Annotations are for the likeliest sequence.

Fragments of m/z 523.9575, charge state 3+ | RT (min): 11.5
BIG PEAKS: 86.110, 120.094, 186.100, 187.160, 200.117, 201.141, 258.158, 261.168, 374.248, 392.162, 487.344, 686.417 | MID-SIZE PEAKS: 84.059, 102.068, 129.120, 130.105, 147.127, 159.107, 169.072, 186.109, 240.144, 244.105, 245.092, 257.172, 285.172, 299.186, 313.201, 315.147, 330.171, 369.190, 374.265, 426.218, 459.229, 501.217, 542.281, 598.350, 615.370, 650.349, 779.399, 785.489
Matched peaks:
- 374.248: y_4
- 615.370: y_6
- 686.417: y_7
- 785.489: y_8
- 542.281: b_5
- 598.350: y_6-NH3
Assignment: ANVWANEVAQILGGK
Confidence: good
Molecular formula: C70H112N20O21 | Mass error: +12.5 ppm | Matched intensity: 16% | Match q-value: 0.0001 | Taxon: Helicobacter pylori

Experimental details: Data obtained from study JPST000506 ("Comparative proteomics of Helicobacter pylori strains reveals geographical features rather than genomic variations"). The digesting enzyme was trypsin.